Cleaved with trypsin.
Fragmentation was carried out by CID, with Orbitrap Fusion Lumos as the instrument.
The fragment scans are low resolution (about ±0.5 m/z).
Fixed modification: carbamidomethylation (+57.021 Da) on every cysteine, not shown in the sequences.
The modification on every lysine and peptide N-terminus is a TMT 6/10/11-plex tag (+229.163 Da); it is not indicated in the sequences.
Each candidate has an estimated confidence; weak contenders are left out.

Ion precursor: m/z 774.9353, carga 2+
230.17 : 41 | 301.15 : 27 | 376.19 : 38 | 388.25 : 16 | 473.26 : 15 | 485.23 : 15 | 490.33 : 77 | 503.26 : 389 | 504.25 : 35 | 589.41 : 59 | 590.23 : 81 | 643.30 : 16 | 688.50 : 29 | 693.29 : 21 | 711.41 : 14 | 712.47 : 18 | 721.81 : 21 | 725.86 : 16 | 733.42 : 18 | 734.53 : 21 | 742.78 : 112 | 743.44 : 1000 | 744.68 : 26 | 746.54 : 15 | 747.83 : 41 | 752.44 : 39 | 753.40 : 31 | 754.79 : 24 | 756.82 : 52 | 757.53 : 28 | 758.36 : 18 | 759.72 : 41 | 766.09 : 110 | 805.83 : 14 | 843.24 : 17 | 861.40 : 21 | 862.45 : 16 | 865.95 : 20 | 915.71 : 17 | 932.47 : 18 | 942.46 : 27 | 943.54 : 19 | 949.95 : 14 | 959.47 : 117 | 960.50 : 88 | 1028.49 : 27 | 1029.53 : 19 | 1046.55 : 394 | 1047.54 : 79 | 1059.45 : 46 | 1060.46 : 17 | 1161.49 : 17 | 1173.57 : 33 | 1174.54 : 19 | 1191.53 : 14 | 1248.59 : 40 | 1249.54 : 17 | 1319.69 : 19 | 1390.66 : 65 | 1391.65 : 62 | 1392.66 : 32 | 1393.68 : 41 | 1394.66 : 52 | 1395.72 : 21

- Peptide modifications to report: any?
  None.

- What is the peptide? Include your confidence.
  1. ASDSPSSVVNK (99%)

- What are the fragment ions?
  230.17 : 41 [?] | 301.15 : 27 [b1] | 376.19 : 38 [y1] | 388.25 : 16 [?] | 473.26 : 15 [?] | 485.23 : 15 [b3-H2O] | 490.33 : 77 [y2] | 503.26 : 389 [b3] | 504.25 : 35 [b3+i] | 589.41 : 59 [y3] | 590.23 : 81 [b4] | 643.30 : 16 [?] | 688.50 : 29 [y4] | 693.29 : 21 [?] | 711.41 : 14 [?] | 712.47 : 18 [?] | 721.81 : 21 [?] | 725.86 : 16 [?] | 733.42 : 18 [?] | 734.53 : 21 [?] | 742.78 : 112 [?] | 743.44 : 1000 [?] | 744.68 : 26 [?] | 746.54 : 15 [?] | 747.83 : 41 [?] | 752.44 : 39 [?] | 753.40 : 31 [?] | 754.79 : 24 [?] | 756.82 : 52 [?] | 757.53 : 28 [y5-H2O] | 758.36 : 18 [?] | 759.72 : 41 [?] | 766.09 : 110 [prec-H2O²⁺] | 805.83 : 14 [?] | 843.24 : 17 [?] | 861.40 : 21 [b7] | 862.45 : 16 [?] | 865.95 : 20 [?] | 915.71 : 17 [?] | 932.47 : 18 [?] | 942.46 : 27 [?] | 943.54 : 19 [?] | 949.95 : 14 [?] | 959.47 : 117 [y7] | 960.50 : 88 [?] | 1028.49 : 27 [y8-H2O] | 1029.53 : 19 [?] | 1046.55 : 394 [y8] | 1047.54 : 79 [y8+i] | 1059.45 : 46 [b9] | 1060.46 : 17 [b9+i] | 1161.49 : 17 [?] | 1173.57 : 33 [b10] | 1174.54 : 19 [b10+i] | 1191.53 : 14 [?] | 1248.59 : 40 [y10] | 1249.54 : 17 [y10+i] | 1319.69 : 19 [?] | 1390.66 : 65 [?] | 1391.65 : 62 [?] | 1392.66 : 32 [?] | 1393.68 : 41 [?] | 1394.66 : 52 [?] | 1395.72 : 21 [?]

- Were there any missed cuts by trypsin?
  The peptide contains none.